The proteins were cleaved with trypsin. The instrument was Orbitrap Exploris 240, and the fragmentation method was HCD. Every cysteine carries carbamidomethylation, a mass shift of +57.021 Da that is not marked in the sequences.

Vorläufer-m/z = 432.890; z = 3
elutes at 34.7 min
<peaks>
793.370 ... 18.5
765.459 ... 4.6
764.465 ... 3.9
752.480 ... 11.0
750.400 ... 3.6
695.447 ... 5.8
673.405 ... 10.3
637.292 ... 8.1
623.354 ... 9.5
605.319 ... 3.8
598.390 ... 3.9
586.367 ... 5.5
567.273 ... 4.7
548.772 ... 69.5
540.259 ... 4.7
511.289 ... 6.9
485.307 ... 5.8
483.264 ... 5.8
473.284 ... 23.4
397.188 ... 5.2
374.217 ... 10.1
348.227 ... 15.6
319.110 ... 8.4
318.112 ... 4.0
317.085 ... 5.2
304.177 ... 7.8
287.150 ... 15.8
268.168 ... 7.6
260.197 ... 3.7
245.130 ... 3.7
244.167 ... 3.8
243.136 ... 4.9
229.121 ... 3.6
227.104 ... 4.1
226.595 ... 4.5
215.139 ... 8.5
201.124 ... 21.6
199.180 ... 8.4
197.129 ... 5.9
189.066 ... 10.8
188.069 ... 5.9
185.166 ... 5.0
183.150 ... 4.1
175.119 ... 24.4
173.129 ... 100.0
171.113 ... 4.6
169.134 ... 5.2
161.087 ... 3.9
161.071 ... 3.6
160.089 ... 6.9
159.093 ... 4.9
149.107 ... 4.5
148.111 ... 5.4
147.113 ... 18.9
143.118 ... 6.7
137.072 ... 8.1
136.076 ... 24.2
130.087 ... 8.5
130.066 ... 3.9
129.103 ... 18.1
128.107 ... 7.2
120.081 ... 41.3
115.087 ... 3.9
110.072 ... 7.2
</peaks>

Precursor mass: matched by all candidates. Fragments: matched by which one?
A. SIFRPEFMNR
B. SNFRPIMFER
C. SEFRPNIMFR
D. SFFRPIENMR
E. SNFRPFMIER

Answer: A
Totals of matched b and y ions: 7 for A, 2 for B, 2 for C, 2 for D and 2 for E.

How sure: 99%
Annotation: 120.081 immonium F, 173.129 a2, 175.119 y1, 201.124 b2, 227.104 internal PE, 304.177 internal FR, 397.188 y6++, 540.259 y8-NH3++, 548.772 y8++, 567.273 y4, 605.319 y9++, 793.370 y6
Looks chimeric with: IGPLGLAPK (2+), giving 147.113 y1, 171.113 b2, 244.167 y2, 268.168 b3, 485.307 y5, 598.390 y6, 695.447 y7